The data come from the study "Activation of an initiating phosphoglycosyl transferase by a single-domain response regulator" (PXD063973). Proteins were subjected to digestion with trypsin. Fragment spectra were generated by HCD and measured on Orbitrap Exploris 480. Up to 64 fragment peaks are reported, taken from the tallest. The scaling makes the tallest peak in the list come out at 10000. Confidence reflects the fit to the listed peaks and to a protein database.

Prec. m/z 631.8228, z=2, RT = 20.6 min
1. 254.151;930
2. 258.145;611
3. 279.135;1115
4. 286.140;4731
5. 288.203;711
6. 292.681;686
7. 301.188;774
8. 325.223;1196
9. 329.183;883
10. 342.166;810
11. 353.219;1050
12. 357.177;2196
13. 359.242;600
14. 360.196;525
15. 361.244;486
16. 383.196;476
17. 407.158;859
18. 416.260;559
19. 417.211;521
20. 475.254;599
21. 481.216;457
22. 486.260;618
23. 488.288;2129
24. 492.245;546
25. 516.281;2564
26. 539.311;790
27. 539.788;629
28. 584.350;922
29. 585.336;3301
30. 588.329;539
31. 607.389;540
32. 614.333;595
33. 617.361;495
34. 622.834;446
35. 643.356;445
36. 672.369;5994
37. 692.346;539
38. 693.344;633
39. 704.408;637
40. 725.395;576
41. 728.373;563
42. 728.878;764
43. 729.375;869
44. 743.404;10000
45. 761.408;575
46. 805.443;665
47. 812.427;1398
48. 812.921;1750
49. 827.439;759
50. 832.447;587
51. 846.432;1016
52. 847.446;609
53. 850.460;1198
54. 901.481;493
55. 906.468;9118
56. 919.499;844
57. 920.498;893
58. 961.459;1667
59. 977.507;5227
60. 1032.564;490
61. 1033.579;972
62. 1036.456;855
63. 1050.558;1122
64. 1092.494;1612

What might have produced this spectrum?
GDIAYASPEALR
ID confidence: 99%
Other contenders: none

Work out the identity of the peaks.
a3 258.15
b3 286.14
y2 288.20
a4 329.18
b4 357.18
y3 359.24
y4 488.29
y5 585.34
y6 672.37
y7-H2O 725.40
y7 743.40
y8 906.47
y9 977.51